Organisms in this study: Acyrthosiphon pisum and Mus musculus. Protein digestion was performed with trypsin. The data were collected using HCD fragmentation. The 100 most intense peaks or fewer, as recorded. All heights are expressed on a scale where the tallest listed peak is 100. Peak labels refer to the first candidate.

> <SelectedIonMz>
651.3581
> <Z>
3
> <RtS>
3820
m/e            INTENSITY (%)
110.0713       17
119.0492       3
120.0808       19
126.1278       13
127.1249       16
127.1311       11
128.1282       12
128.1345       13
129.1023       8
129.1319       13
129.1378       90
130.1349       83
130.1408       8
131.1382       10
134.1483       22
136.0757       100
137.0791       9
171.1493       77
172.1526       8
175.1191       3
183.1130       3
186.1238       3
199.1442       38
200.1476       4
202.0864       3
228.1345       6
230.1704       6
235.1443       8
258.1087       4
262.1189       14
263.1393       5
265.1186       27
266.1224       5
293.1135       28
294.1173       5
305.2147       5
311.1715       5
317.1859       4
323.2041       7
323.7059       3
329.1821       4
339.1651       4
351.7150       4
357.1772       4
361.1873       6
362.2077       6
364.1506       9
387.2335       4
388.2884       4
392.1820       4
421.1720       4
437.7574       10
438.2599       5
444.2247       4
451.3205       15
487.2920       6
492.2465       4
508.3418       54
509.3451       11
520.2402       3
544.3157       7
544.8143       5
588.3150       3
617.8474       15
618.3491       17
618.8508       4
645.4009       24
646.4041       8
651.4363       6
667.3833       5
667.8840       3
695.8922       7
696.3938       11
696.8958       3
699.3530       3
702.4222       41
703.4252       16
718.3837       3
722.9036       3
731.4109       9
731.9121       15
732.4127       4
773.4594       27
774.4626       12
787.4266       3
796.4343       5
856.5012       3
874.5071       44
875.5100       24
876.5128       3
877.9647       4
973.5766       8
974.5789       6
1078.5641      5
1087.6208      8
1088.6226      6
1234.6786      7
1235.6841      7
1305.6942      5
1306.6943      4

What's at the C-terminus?
K, lysine.

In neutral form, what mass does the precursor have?
1951.052 Da, where the mass equals 3 times (m/z − 1.00728).

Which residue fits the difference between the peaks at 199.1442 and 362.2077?
It works out to 163.0635, which fits tyrosine (Y) (residue mass 163.0633).

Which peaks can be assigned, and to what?
451.32 → y1
508.34 → y2
645.40 → y3
323.20 → y3²⁺
702.42 → y4
351.72 → y4²⁺
773.46 → y5
387.23 → y5²⁺
874.51 → y6
437.76 → y6²⁺
973.58 → y7
487.29 → y7²⁺
1087.62 → y8
544.32 → y8²⁺
1234.68 → y9
617.85 → y9²⁺
667.38 → y10²⁺
695.89 → y11²⁺
731.41 → y12²⁺
199.14 → b2
362.21 → b3
718.38 → b7
1078.56 → b10
856.50 → y6-H2O
722.90 → y12-NH3²⁺
787.43 → y13-NH3²⁺
171.15 → a2
228.13 → internal-AGV
235.14 → internal-VY-CO
258.11 → internal-EAG
262.12 → internal-FN
263.14 → internal-VY
265.12 → internal-YE-CO
293.11 → internal-YE
329.18 → internal-VTAG
357.18 → internal-EAGV
361.19 → internal-VFN
364.15 → internal-YEA
392.18 → internal-VYE
421.17 → internal-YEAG
110.07 → H immonium
120.08 → F immonium
136.08 → Y immonium
305.21 → intact tag
126.13 → reporter
127.12 → reporter
127.13 → reporter
128.13 → reporter
128.13 → reporter
129.13 → reporter
129.14 → reporter
130.13 → reporter
130.14 → reporter
131.14 → reporter
134.15 → reporter
137.08 → Y immonium M+1
172.15 → a2 M+1
200.15 → b2 M+1
266.12 → internal-YE-CO M+1
294.12 → internal-YE M+1
323.71 → y3²⁺ M+1
438.26 → y6²⁺ M+1
509.35 → y2 M+1
544.81 → y8²⁺ M+1
618.35 → y9²⁺ M+1
618.85 → y9²⁺ M+2
646.40 → y3 M+1
667.88 → y10²⁺ M+1
696.39 → y11²⁺ M+1
696.90 → y11²⁺ M+2
703.43 → y4 M+1
731.91 → y12²⁺ M+1
732.41 → y12²⁺ M+2
774.46 → y5 M+1
875.51 → y6 M+1
876.51 → y6 M+2
974.58 → y7 M+1
1088.62 → y8 M+1
1235.68 → y9 M+1

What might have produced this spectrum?
VVYEAGVFNVTAGHGK(+304.21) [0.99]

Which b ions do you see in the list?
b2, b3, b7 and b10.

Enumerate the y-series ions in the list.
y1, y2, y3, y4, y5, y6, y7, y8, y9, y10, y11 and y12.

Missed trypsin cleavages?
No, none.